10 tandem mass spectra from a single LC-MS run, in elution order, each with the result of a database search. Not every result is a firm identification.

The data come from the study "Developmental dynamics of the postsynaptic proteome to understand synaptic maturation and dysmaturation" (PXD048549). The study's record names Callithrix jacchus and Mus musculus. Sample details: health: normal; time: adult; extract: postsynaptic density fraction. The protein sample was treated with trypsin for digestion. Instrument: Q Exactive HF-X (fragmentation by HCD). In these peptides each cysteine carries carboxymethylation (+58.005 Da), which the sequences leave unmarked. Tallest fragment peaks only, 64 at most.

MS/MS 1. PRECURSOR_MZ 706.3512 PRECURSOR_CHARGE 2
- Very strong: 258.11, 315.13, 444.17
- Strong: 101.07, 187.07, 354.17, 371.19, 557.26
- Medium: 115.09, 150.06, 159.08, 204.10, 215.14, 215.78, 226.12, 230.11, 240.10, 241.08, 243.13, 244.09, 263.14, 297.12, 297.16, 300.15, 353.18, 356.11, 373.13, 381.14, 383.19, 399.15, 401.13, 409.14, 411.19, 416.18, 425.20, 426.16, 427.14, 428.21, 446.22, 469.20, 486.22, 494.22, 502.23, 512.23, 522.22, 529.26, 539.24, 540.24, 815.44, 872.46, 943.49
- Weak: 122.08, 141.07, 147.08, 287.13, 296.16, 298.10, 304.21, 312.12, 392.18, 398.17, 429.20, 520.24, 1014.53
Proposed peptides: {"GDPQAAGPGGGVSVSR": "90%"}
Calculated monoisotopic mass: 1410.6852 Da
Share of listed intensity explained: 15%
Bond coverage: 4 of 15
Protein match: Kelch repeat and BTB domain containing 11 (KBTBD11, A0A8I3XE73)
Order taken from the database: G1-Q4, P8-R16
Annotated peaks:
m/z 815.44: y9
m/z 872.46: y10
m/z 943.49: y11
m/z 1014.53: y12
m/z 398.17: b4
m/z 469.20: b5
m/z 540.24: b6
m/z 428.21: y10-17^2+
m/z 381.14: b4-17
m/z 522.22: b6-18
m/z 101.07: imm. Q

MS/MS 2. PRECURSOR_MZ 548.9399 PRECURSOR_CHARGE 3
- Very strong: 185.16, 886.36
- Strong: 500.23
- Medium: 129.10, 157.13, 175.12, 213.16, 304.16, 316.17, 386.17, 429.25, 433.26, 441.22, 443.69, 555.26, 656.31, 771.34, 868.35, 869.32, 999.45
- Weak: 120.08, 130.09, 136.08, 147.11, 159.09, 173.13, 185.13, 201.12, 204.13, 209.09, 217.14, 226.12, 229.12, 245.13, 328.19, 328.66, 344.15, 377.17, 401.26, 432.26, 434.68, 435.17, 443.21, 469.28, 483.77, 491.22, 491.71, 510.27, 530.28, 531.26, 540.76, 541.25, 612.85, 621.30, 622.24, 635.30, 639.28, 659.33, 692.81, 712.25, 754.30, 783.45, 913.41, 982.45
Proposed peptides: {"VNFYDNDISM(+15.99)AVLK": "60%", "something else": "40%"}
Annotated peaks:
m/z 147.11: y1
m/z 639.28: b5
m/z 868.35: b7
m/z 129.10: y1-18
m/z 130.09: y1-17
m/z 622.24: b5-17
m/z 120.08: imm. F
m/z 136.08: imm. Y

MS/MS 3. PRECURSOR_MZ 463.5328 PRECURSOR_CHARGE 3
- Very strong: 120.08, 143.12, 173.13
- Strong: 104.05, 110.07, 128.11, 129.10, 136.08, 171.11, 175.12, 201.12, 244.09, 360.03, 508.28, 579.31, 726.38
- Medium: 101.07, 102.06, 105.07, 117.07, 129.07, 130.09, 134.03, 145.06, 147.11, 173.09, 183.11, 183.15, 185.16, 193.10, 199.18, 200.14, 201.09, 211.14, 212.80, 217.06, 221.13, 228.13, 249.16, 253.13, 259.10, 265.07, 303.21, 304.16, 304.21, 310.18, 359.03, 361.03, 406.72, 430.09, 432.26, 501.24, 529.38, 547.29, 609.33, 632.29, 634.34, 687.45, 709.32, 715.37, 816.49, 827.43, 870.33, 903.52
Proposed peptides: {"SGNLFCSACKDK": "90%"}
Calculated monoisotopic mass: 1387.5748 Da
Share of listed intensity explained: 17%
Bond coverage: 5 of 11
Protein match: Coronin (CORO1B, A0A8I3X5K9)
Order taken from the database: S1-G2, L4-F5, S7-D11
Annotated peaks:
m/z 147.11: y1
m/z 709.32: y6
m/z 870.33: y7
m/z 145.06: b2
m/z 259.10: b3
m/z 129.10: y1-18
m/z 130.09: y1-17
m/z 501.24: b5-18
m/z 117.07: a2
m/z 120.08: imm. F
Probable second peptide in the scan: VTFAPTYK (2+, m/z 463.75): b2 201.12, y2 310.18, y4 508.28, y5 579.31, y6 726.38, y7 827.43

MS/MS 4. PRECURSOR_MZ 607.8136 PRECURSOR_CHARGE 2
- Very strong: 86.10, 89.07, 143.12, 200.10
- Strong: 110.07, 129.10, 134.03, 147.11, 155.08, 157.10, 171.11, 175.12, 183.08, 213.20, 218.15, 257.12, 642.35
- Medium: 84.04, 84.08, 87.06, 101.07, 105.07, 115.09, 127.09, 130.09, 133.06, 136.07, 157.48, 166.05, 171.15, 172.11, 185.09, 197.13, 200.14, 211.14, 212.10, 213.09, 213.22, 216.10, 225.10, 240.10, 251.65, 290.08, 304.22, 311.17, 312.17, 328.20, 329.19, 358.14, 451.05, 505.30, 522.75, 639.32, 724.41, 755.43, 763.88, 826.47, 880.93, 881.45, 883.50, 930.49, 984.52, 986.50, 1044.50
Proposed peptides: {"GLCGAIHSSIAK": "99%"}
Calculated monoisotopic mass: 1213.6125 Da
Share of listed intensity explained: 40%
Bond coverage: 8 of 11
Order taken from the database: G1-L2, S8-I10
Annotated peaks:
m/z 147.11: y1
m/z 218.15: y2
m/z 505.30: y5
m/z 642.35: y6
m/z 755.43: y7
m/z 826.47: y8
m/z 883.50: y9
m/z 1044.50: y10
m/z 522.75: y10^2+
m/z 171.11: b2
m/z 129.10: y1-18
m/z 130.09: y1-17
m/z 200.14: y2-18
m/z 143.12: a2
m/z 290.08: internal CGA
m/z 84.08: imm. K-17
m/z 86.10: imm. L/I
m/z 110.07: imm. H

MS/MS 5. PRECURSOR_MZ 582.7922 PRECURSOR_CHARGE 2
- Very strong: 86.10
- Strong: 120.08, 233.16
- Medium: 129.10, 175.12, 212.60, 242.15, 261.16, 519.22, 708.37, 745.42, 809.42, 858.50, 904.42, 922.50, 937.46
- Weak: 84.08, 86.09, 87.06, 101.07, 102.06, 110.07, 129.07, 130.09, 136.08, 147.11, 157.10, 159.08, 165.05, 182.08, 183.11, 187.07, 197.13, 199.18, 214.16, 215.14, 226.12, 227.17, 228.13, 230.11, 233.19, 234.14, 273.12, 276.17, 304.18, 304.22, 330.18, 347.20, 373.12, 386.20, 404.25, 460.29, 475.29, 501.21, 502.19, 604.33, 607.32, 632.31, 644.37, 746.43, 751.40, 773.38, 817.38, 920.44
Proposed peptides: {"FISANLPCNK": "99%"}
Calculated monoisotopic mass: 1163.5645 Da
Share of listed intensity explained: 57%
Bond coverage: 6 of 9
Order taken from the database: F1-I2, A4-N5, P7-C8
Annotated peaks:
m/z 147.11: y1
m/z 519.22: y4
m/z 632.31: y5
m/z 817.38: y7
m/z 261.16: b2
m/z 904.42: b8
m/z 129.10: y1-18
m/z 130.09: y1-17
m/z 501.21: y4-18
m/z 502.19: y4-17
m/z 330.18: b3-18
m/z 233.16: a2
m/z 159.08: internal SA
m/z 228.13: internal NL
m/z 273.12: internal SAN
m/z 373.12: internal PCN
m/z 386.20: internal ISAN
m/z 84.08: imm. K-17
m/z 86.10: imm. L/I
m/z 87.06: imm. N
m/z 120.08: imm. F
Probable second peptide in the scan: GAILTTM(+15.99)LATR (2+, m/z 582.32): b2 129.07, y1 175.12, b3 242.15, y2 276.17, y3 347.20, y4 460.29, y5 607.32, y6 708.37, y7 809.42, y8 922.50

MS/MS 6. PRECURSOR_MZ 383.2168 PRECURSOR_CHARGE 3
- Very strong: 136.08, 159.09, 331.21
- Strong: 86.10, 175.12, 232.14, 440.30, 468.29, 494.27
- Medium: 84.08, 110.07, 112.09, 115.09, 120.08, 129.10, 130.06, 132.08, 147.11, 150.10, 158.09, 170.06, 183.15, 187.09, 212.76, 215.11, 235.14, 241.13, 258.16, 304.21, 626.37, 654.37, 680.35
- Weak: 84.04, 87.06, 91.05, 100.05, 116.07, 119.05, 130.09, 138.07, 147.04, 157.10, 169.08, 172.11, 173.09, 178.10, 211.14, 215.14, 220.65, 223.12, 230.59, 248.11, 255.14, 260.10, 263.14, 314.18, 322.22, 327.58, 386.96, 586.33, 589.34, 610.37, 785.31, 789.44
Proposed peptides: {"TRPIWYVGR": "99%"}
Calculated monoisotopic mass: 1146.6298 Da
Share of listed intensity explained: 74%
Bond coverage: 6 of 8
Protein match: 2-oxoglutarate dehydrogenase-like, mitochondrial (OGDHL, U3FC39)
Order taken from the database: T1-R2, P3-I4
Annotated peaks:
m/z 175.12: y1
m/z 232.14: y2
m/z 331.21: y3
m/z 494.27: y4
m/z 680.35: y5
m/z 258.16: b2
m/z 468.29: b4
m/z 654.37: b5
m/z 158.09: y1-17
m/z 215.11: y2-17
m/z 314.18: y3-17
m/z 241.13: b2-17
m/z 440.30: a4
m/z 626.37: a5
m/z 129.10: internal VG-28
m/z 157.10: internal VG
m/z 183.15: internal PI-28
m/z 211.14: internal PI
m/z 235.14: internal YV-28
m/z 263.14: internal YV
m/z 86.10: imm. L/I
m/z 112.09: imm. R-17
m/z 136.08: imm. Y
m/z 159.09: imm. W

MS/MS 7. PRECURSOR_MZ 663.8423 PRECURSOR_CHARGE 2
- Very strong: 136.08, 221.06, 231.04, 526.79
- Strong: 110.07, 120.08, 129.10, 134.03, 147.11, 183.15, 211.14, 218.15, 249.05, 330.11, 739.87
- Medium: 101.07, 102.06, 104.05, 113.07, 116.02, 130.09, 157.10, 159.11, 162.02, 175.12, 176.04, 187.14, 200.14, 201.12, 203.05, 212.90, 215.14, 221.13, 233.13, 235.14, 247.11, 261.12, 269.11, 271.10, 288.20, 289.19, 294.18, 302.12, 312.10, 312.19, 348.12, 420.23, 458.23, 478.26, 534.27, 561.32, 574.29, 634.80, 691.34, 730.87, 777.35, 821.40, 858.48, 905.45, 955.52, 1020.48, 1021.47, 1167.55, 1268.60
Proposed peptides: {"ICPPSSLLPADR": "90%"}
Calculated monoisotopic mass: 1325.6649 Da
Share of listed intensity explained: 10%
Bond coverage: 4 of 11
Protein match: BTB/POZ domain-containing protein KCTD16 (KCTD16, U3EQT4)
Order taken from the database: I1-C2, P4-L8, P9-D11
Annotated peaks:
m/z 175.12: y1
m/z 458.23: y4
m/z 955.52: y9
m/z 478.26: y9^2+
m/z 526.79: y10^2+
m/z 247.11: a2
Probable second peptide in the scan: CSVYPLTFDKNENMAAK (3+, m/z 663.64): y1 147.11, y2 218.15, b2 249.05, y3 289.19, b3 348.12, y5 534.27, y7 777.35, y8 905.45, y9 1020.48, y10 1167.55, y11 1268.60

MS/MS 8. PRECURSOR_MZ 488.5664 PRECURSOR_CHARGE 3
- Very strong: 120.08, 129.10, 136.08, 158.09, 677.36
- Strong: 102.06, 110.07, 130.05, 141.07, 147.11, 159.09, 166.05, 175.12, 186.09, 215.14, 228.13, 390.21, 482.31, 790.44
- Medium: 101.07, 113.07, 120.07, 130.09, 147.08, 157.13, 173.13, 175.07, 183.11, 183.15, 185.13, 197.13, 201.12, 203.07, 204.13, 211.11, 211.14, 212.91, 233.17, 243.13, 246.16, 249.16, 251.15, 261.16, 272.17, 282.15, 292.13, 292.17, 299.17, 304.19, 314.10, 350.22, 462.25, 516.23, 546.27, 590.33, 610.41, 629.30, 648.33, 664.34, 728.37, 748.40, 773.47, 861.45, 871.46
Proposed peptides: {"DSELYQVLHACK": "90%"}
Calculated monoisotopic mass: 1462.6762 Da
Share of listed intensity explained: 28%
Bond coverage: 5 of 11
Protein match: Dihydropyrimidinase-related protein 5 (DPYSL5, F7I2B9)
Order taken from the database: D1-S2, E3-Q6, H9-C11
Annotated peaks:
m/z 147.11: y1
m/z 516.23: y4
m/z 629.30: y5
m/z 728.37: y6
m/z 203.07: b2
m/z 129.10: y1-18
m/z 130.09: y1-17
m/z 314.10: b3-18
m/z 175.07: a2
m/z 101.07: imm. Q
m/z 102.06: imm. E
m/z 110.07: imm. H
m/z 136.08: imm. Y
Probable second peptide in the scan: NALSSLWGK (2+, m/z 488.27): b2 186.09, y2 204.13, b3 299.17, y3 390.21, y5 590.33, y6 677.36, y7 790.44

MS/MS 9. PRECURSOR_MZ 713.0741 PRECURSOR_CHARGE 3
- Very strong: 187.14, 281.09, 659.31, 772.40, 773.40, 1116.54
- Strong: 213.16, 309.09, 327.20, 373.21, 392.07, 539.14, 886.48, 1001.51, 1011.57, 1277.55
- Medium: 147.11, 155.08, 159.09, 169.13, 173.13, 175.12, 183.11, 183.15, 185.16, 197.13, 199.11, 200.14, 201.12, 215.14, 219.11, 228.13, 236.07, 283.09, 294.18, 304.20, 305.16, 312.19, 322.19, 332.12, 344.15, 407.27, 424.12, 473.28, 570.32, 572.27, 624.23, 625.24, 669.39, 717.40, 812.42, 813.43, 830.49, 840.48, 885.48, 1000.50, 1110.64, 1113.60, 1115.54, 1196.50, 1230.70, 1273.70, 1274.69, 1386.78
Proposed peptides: {"VLNMPPVIYVPVGIHGYIR": "90%"}
Calculated monoisotopic mass: 2136.1918 Da
Share of listed intensity explained: 15%
Bond coverage: 8 of 18
Order taken from the database: V1-L2, P5-V7, P11-I18
Annotated peaks:
m/z 175.12: y1
m/z 1011.57: y9
m/z 1110.64: y10
m/z 1273.70: y11
m/z 1386.78: y12
m/z 840.48: y15^2+
m/z 213.16: b2
m/z 327.20: b3
m/z 185.16: a2
Probable second peptide in the scan: FCDDILSSYFR (2+, m/z 712.32): b2 309.09, y2 322.19, b3 424.12, b4 539.14, y5 659.31, y6 772.40, y7 885.48, y8 1000.50, y9 1115.54

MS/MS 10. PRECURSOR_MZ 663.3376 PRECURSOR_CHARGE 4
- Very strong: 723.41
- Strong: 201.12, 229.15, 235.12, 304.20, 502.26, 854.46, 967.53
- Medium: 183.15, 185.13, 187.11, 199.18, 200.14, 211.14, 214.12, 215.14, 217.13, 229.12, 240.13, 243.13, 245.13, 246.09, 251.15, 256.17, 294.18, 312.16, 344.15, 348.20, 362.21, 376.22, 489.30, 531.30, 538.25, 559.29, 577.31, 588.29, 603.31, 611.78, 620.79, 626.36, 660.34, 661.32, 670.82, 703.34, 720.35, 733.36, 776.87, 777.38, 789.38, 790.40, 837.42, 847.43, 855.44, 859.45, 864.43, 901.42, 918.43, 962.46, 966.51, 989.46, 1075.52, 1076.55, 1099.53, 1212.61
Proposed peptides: {"FPASYHHAVETVVNMLMPHITQK": "90%"}
Calculated monoisotopic mass: 2649.3196 Da
Share of listed intensity explained: 34%
Bond coverage: 10 of 22
Order taken from the database: F1-P2, A3-T11, T21-K23
Annotated peaks:
m/z 376.22: y3
m/z 489.30: y4
m/z 626.36: y5
m/z 723.41: y6
m/z 362.21: y6^2+
m/z 854.46: y7
m/z 967.53: y8
m/z 1212.61: y10
m/z 245.13: b2
m/z 620.79: b11^2+
m/z 776.87: b14^2+
m/z 837.42: y7-17
m/z 611.78: b11-18^2+
m/z 661.32: b12-18^2+
m/z 217.13: a2
m/z 348.20: internal PHI
m/z 577.31: internal PHITQ